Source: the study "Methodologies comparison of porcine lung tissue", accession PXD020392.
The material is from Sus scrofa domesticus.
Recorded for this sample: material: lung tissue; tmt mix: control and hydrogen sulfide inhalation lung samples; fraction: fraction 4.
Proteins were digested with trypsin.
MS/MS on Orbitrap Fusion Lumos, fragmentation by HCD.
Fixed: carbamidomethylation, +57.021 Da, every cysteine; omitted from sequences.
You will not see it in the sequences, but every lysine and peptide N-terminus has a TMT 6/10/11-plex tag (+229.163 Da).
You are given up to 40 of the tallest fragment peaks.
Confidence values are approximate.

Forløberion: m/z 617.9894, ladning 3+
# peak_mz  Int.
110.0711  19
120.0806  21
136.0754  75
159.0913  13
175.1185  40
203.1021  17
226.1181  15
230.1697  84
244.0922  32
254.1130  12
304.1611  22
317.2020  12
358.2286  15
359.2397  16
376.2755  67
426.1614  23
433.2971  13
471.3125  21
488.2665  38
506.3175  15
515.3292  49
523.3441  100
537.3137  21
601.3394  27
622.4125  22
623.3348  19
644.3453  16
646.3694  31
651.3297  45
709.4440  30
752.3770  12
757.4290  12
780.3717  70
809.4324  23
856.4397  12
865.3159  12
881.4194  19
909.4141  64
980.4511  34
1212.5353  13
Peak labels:
ion	m/z
y1+	376.2755
y2+	523.3441
y3+	622.4125
y4+	709.4440
b1+	317.2020
b3+	488.2665
b4+	651.3297
b5+	780.3717
b6+	909.4141
b7+	980.4511
y2-NH3+	506.3175
b9-H2O+	1212.5353
a4+	623.3348
a5+	752.3770
a6+	881.4194
imm F	120.0806
imm Y	136.0754
intact tag	230.1697
Assignment: SNGYEEAYSVFK
Chance of being right: 99%
Alternatives: -
Modified residues: only the fixed ones
Formula: C79[13C]8H128N16[15N]2O26
Calculated mass: 1850.9456 Da
Precursor error: +0.4 ppm